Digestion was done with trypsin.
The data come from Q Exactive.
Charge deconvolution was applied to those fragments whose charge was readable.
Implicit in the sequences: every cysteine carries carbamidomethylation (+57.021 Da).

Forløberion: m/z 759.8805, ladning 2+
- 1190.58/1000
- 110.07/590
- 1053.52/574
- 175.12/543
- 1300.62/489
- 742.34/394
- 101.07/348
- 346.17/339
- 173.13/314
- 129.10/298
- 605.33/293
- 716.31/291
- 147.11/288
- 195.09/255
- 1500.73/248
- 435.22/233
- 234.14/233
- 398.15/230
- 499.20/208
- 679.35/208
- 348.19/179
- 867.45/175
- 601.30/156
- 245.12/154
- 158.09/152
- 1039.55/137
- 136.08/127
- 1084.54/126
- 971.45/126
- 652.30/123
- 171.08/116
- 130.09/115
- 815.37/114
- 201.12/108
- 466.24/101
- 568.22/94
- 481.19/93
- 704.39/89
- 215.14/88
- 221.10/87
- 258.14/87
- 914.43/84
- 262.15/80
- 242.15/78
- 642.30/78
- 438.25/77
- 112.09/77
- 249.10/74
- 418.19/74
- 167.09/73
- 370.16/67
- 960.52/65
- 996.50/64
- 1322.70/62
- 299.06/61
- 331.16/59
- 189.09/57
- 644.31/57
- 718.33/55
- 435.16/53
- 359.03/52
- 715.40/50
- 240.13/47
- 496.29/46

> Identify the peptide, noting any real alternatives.
SLQHGEYVGLSNSK (firm, 99%)

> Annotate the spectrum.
{"imm. Q": 101.07, "imm. H": 110.07, "y1-H2O": 129.10, "y1-NH3": 130.09, "imm. Y": 136.08, "y1": 147.11, "internal-HG-CO": 167.09, "a2": 173.13, "internal-HG": 195.09, "b2": 201.12, "y2": 234.14, "internal-GLS-H2O": 240.13, "internal-LQ": 242.15, "internal-GLS": 258.14, "y3-NH3": 331.16, "y3": 348.19, "y4-NH3": 418.19, "y4": 435.22, "a4": 438.25, "b4": 466.24, "y6": 605.33, "b6": 652.30, "y7": 704.39, "b7": 815.37, "y8": 867.45, "b8": 914.43, "b9": 971.45, "y9": 996.50, "y10": 1053.52, "b10": 1084.54, "y11": 1190.58, "y12-H2O": 1300.62}

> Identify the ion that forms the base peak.
For m/z 1190.58, the assignment is y11: the last 11 residues (HGEYVGLSNSK), charge 1+.

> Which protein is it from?
Uncharacterized protein LOC790938 (zgc:158423, A1A5Y9), residues 390 to 403.